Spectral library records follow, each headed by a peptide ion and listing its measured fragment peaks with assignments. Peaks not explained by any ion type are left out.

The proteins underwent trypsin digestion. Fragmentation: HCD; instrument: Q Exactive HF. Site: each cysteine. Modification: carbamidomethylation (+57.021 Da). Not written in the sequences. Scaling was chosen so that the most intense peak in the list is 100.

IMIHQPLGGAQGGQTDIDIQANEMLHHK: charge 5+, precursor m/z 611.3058
101.071:81 (immonium Q)
110.071:57 (immonium H)
115.050:31 (int. GG)
129.065:42 (int. GA)
129.102:24 (y1-H2O)
147.112:26 (y1)
186.086:46 (int. QG)
200.102:25 (int. AQ)
201.122:75 (int. DI-CO)
217.081:24 (int. TD)
217.136:88 (a2)
229.117:36 (int. DI)
242.148:17 (int. IQ)
243.107:23 (int. QGG)
245.131:28 (b2)
251.149:25 (int. IH)
266.123:29 (int. HQ)
266.159:23 (y2-H2O)
275.124:16 (int. HH)
284.170:62 (y2)
312.170:23 (b5²⁺)
314.144:19 (int. QAN)
344.142:32 (int. DID)
357.175:17 (int. DIQ)
379.207:29 (int. IHQ)
421.228:53 (y3)
445.190:43 (int. TDID)
474.258:23 (b9²⁺)
509.775:22 (b10²⁺)
534.312:24 (y4)
545.263:16 (y9-H2O²⁺)
545.756:33 (y9-NH3²⁺)
554.268:26 (y9²⁺)
602.315:18 (b12²⁺)
623.330:97 (b5)
665.351:28 (y5)
668.324:73 (y11²⁺)
720.382:19 (b6)
724.865:53 (y12²⁺)
782.379:43 (y13²⁺)
794.395:24 (y6)
832.903:41 (y14²⁺)
833.470:18 (b7)
888.421:21 (y15-NH3²⁺)
908.435:62 (y7)
944.945:21 (y17-H2O²⁺)
947.508:40 (b9)
979.472:100 (y8)
1018.545:36 (b10)
1090.504:33 (y9-NH3)
1107.531:57 (y9)
1220.614:22 (y10)
1335.639:20 (y11)
Estimated probability: 99%